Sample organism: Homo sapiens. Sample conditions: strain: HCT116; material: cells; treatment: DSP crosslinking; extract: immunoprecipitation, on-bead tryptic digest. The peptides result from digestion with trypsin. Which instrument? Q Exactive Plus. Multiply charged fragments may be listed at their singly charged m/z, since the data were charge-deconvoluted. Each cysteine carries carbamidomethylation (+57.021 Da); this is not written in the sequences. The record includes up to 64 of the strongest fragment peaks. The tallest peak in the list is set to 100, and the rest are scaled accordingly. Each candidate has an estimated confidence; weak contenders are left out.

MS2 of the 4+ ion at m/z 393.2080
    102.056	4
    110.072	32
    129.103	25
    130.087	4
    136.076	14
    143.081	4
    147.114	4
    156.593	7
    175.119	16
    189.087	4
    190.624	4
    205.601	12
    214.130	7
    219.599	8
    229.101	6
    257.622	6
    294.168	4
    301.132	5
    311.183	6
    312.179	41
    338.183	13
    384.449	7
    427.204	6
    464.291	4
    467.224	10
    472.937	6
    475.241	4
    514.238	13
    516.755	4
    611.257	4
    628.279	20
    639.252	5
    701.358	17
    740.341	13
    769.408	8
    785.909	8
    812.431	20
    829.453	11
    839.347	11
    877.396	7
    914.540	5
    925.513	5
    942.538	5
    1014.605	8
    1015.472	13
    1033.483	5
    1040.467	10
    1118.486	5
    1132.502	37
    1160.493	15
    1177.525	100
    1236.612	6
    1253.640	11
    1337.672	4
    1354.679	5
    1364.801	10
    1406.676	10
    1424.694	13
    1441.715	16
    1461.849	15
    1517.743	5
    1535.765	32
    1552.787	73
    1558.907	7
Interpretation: KSTLRDQINSDHR
Certainty: 0.99
Mods: none | Calculated monoisotopic mass: 1568.8019 Da | Explained intensity: 30% | Order not shown by the fragments: L4-Q7
Labelled peaks: {"175.119": "y1", "312.179": "y2", "156.593": "y2^2", "427.204": "y3", "514.238": "y4", "257.622": "y4^2", "628.279": "y5", "1253.640": "y10", "1354.679": "y11", "1441.715": "y12", "829.453": "b7", "942.538": "b8", "294.168": "y2-H2O", "611.257": "y5-NH3", "1236.612": "y10-NH3", "1424.694": "y12-NH3", "812.431": "b7-NH3", "925.513": "b8-NH3", "914.540": "a8", "110.072": "immonium H"}